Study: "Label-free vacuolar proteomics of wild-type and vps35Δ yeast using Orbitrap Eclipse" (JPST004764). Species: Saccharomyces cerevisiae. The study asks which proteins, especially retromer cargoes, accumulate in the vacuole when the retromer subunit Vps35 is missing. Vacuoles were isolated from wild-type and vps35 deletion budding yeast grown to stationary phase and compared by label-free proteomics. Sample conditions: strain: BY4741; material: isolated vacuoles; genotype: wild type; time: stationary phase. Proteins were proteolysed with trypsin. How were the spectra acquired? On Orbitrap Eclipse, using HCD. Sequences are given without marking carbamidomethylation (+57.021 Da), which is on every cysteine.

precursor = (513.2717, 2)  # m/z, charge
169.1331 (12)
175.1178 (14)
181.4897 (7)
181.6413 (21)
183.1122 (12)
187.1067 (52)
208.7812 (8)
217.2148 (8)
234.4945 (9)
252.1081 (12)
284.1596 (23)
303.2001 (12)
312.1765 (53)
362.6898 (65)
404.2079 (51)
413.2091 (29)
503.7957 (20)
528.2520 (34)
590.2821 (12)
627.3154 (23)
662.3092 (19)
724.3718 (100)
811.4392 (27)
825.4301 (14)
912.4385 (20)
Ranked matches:
  ISTPVTDHR: 0.99
Mods: none | Formula: C43H72N14O15 | Theoretical neutral mass: 1024.5302 Da | Matched intensity: 67% | Bond coverage: 7 of 8 | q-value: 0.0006 | Taxon: Saccharomyces cerevisiae
Identified fragments: y1 at 175.1178, y2 at 312.1765, y4 at 528.2520, y5 at 627.3154, y6 at 724.3718, y6^2 at 362.6898, y7 at 825.4301, y7^2 at 413.2091, y8 at 912.4385, y7-H2O^2 at 404.2079, b2-H2O at 183.1122, b3-H2O at 284.1596